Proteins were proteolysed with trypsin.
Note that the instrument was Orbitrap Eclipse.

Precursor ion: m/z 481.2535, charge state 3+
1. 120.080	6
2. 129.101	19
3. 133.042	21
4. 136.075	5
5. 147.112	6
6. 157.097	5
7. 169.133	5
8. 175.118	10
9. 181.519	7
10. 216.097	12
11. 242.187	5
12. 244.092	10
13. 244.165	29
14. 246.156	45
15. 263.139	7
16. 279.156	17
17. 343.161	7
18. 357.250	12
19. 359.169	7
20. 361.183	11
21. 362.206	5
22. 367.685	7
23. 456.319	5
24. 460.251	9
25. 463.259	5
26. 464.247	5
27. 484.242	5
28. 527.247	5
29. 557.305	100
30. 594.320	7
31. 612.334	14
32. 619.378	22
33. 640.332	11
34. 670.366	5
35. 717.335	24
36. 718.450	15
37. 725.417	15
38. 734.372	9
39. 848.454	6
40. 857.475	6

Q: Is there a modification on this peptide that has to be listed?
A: Yes, record carbamidomethylation on C8.

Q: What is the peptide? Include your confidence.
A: LKAPDSLC(+57.02)PVDAR
Reliability: secure

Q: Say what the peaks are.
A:
imm. C(cam)	133.042
y_1	175.118
b_2	242.187
y_2	246.156
y_5++	279.156
y_6++	359.169
y_3	361.183
y_4	460.251
y_5	557.305
b_6-H2O	594.320
b_6	612.334
y_6	717.335
b_7	725.417

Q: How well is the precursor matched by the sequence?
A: By calculation the m/z is 481.2538, which means an error of -0.6 ppm.

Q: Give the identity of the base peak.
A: Peak m/z 557.305 -> y_5: the last 5 residues (PVDAR), charge 1+.

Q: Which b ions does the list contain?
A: b2, b6 and b7.

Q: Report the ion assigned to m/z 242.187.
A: The signal at m/z 242.187 corresponds to b_2, namely the first 2 residues (LK), charge 1+.